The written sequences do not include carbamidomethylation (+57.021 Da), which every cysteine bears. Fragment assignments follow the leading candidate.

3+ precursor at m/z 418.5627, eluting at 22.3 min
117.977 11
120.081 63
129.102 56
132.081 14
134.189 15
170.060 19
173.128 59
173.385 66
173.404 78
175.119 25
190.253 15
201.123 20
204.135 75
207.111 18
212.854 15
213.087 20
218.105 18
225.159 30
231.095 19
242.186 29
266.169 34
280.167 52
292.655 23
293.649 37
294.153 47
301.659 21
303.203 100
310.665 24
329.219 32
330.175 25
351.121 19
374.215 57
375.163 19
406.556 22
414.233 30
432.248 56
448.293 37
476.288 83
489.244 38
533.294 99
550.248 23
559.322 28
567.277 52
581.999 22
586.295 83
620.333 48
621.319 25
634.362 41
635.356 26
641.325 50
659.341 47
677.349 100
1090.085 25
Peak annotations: 204.135 (y2); 303.203 (y3); 432.248 (y4); 533.294 (y5); 620.333 (y6); 310.665 (y6++); 677.349 (y7); 242.186 (b2); 329.219 (b3); 476.288 (b4); 634.362 (b6); 129.102 (y1-H2O); 414.233 (y4-H2O); 301.659 (y6-H2O++); 659.341 (y7-H2O); 330.175 (y7-H2O++); 225.159 (b2-NH3); 559.322 (b5-H2O); 280.167 (b5-H2O++); 448.293 (a4); 173.128 (LS-CO internal); 201.123 (LS internal); 120.081 (imm. F)
Match: KLSFTGSTEVGK
Probability: 99%
Modifications: none; Explained intensity: 55%; Cleavages seen: 9 of 11; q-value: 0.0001; Protein: Succinate-semialdehyde dehydrogenase [NADP(+)] GabD (gabD2, A0A0D8FTL2); Taxon: Ferrimicrobium acidiphilum; Observed mass: 1252.666 Da

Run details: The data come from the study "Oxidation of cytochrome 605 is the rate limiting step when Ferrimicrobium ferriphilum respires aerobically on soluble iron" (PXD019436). organism=Ferrimicrobium acidiphilum DSM 19497. Conditions of this sample: run type: fraction series; strain: DSM 19497; material: cells; fraction: basic reverse phase fraction 08. Digestion was done with trypsin. Setup: Orbitrap Fusion, HCD.